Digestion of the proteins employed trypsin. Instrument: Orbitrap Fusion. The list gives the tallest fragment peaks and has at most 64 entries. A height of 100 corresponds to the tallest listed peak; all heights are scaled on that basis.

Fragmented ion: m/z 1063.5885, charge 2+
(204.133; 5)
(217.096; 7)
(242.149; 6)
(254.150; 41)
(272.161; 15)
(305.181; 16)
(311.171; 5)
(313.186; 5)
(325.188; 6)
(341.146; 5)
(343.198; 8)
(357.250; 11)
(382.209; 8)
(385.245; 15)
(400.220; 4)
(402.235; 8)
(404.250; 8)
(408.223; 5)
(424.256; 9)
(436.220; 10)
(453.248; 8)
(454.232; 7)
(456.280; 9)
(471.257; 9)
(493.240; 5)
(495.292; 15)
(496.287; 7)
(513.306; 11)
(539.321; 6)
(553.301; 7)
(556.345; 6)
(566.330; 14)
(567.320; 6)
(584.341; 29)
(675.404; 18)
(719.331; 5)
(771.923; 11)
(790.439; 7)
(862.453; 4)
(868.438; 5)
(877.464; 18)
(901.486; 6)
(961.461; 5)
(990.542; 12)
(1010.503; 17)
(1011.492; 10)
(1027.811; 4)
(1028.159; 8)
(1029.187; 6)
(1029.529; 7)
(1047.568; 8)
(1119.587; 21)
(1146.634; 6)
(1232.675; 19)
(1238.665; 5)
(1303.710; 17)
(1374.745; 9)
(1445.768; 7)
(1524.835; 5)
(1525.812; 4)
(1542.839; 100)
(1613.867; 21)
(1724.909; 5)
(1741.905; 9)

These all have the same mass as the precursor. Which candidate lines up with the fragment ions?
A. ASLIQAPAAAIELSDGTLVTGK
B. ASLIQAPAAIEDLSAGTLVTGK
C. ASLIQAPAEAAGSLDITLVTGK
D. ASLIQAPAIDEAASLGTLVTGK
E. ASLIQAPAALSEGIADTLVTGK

A, i.e. ASLIQAPAAAIELSDGTLVTGK.

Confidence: 0.99
Identified fragments:
y16	1542.839
b3-H2O	254.150
b6	584.341
y17	1613.867
y11	1119.587
y12	1232.675
y7	675.404
y9	877.464
y13	1303.710
y3	305.181
b4	385.245
b3	272.161
b5-H2O	495.292
b6-H2O	566.330
y10	990.542
b5	513.306
y16 2+	771.923
a4	357.250
y14	1374.745
int. PAAAI	424.256
y4	404.250
y8	790.439
y15	1445.768
int. PAAAIE	553.301
int. IQ	242.149
a6	556.345
b6-NH3	567.320
y16-H2O	1524.835
int. IQA	313.186
int. APAA	311.171
y2	204.133
y18-NH3	1724.909
y18-H2O 2+	862.453
y16-NH3	1525.812